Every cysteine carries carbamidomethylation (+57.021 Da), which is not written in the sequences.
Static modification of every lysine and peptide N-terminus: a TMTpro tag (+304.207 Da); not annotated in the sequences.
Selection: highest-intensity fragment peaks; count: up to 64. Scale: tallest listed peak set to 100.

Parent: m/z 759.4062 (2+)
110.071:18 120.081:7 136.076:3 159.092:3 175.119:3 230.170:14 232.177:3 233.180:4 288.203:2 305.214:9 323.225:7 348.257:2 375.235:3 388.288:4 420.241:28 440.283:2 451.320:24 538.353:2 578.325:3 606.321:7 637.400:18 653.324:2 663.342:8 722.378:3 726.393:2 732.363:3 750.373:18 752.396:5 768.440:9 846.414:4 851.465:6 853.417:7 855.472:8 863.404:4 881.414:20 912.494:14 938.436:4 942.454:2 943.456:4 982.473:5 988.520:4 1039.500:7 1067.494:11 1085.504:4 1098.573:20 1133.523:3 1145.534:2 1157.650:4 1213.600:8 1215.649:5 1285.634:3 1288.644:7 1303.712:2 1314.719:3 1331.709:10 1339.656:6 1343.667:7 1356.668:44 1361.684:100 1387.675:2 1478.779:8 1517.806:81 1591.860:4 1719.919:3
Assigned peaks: 451.32 -> y1; 637.40 -> y2; 768.44 -> y3; 855.47 -> y4; 912.49 -> y5; 1098.57 -> y6; 420.24 -> b1; 606.32 -> b2; 663.34 -> b3; 750.37 -> b4; 881.41 -> b5; 1067.49 -> b6; 732.36 -> b4-18; 863.40 -> b5-18; 578.33 -> a2; 722.38 -> a4; 853.42 -> a5; 1039.50 -> a6; 1517.81 -> precursor; 159.09 -> imm. W; 305.21 -> tag ion
Best hit: DWGSMWK
Chance of being right: 99%
Calculated mass: 1516.7994 Da | Mass error: -1.0 ppm | Protein's organism: Rattus norvegicus

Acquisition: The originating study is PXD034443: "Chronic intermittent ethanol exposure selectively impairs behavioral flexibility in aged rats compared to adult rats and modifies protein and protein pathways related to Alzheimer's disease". Source organism: Rattus norvegicus. Sample details: material: hippocampus; time: young adult (8 weeks old at start); tmt mix: ethanol gavage and water gavage rats; fraction: 14. Digestion protease: trypsin. MS instrument: Q Exactive HF.